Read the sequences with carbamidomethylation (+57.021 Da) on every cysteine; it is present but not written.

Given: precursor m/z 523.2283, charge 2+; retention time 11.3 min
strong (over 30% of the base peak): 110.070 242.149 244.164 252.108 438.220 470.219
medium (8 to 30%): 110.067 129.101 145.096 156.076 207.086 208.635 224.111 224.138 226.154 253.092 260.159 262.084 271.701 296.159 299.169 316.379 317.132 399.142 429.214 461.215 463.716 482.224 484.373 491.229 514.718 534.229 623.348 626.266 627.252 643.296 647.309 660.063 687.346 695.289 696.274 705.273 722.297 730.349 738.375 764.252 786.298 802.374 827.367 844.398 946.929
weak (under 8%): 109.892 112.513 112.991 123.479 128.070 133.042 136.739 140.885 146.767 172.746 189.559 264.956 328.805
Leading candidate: HNM(+15.99)LGGCP(+15.99)K
Chance of being right: 0.65
Precursor neutral mass: 1044.442 Da
Interpreted peaks:
imm. H	110.070
y1-18	129.101
imm. C(cam)	133.042
a2	224.111
y2-18	242.149
b2	252.108
y2	260.159
b3	399.142
p-64^2	491.229
p-17^2	514.718
y5	534.229
b6	626.266
y6	647.309
b7-64	722.297
y7-64	730.349
b7	786.298
y8-64	844.398

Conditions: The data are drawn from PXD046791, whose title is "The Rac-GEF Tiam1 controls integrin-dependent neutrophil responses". The sample derives from Mus musculus. Sample conditions: material: neutrophils; treatment: fMLP; bait GST-Rac1-G15A; extract: GST-Rac1-G15A pull-down, high-pH reversed-phase fractions. Digestion of the proteins employed trypsin. Spectra were recorded on Orbitrap Fusion Lumos using HCD fragmentation.